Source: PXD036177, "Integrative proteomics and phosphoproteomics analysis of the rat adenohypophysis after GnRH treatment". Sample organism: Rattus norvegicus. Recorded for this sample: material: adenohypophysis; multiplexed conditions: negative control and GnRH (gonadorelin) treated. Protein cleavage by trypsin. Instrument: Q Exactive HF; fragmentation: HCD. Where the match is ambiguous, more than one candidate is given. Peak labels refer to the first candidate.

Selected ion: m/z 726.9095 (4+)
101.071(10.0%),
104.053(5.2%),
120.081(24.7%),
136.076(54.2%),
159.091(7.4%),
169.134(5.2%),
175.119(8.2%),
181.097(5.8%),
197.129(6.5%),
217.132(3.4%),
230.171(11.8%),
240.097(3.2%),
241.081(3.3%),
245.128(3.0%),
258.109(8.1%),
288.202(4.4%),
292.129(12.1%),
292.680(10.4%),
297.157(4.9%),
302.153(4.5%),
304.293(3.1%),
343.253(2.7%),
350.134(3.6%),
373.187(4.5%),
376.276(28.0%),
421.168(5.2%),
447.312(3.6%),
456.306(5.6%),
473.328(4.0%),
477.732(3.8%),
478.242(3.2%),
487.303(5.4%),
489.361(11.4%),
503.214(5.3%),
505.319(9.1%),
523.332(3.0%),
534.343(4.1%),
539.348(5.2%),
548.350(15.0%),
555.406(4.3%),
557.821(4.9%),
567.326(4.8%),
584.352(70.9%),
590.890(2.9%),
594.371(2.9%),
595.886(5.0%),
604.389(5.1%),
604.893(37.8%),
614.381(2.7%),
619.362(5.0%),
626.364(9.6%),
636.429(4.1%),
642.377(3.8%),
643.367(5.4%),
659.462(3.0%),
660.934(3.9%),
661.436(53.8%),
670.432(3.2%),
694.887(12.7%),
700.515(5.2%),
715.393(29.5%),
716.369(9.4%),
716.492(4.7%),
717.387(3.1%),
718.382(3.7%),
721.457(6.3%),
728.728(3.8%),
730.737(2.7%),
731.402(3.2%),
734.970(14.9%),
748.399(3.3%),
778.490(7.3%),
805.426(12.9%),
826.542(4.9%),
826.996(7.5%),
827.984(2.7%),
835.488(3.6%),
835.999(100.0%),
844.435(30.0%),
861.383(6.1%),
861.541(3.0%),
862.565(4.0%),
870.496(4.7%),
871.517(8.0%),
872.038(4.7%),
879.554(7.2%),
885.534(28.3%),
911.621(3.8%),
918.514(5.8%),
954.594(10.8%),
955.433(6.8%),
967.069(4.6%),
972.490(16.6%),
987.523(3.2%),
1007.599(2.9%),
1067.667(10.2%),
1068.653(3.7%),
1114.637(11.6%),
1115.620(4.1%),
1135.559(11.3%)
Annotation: 836.00 b_11 2+, 584.35 y_5, 136.08 immonium Y, 661.44 b_8 2+, 604.89 b_7 2+, 844.44 y_7, 715.39 y_6, 885.53 b_12 2+, 120.08 immonium F, 972.49 y_8, 548.35 b_6 2+, 734.97 b_9 2+, 292.13 int YQ, 230.17 intact tag, 1135.56 y_9, 292.68 y_5 2+, 101.07 immonium Q, 175.12 y_1, 258.11 int QE, 827.00 b_11-H2O 2+, 778.49 b_10 2+, 456.31 b_4 2+, 487.30 y_4, 700.52 b_2, 539.35 b_6-H2O 2+, 104.05 immonium M, 595.89 b_7-H2O 2+, 297.16 int PAQ, 567.33 y_5-NH3, 967.07 b_13 2+, 288.20 y_2, 350.13 int FSD, 240.10 int QE-H2O, 478.24 y_8-NH3 2+, 343.25 b_1
Sequence: (tmt)-LK(tmt)PNPSLLFSDVYQEMPAQLR, 99%
Mass error: +3.6 ppm
Bond coverage: 17 of 20
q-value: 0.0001
Protein: 2-oxoisovalerate dehydrogenase subunit alpha, mitochondrial (Bckdha, P11960)
Protein positions: 397-417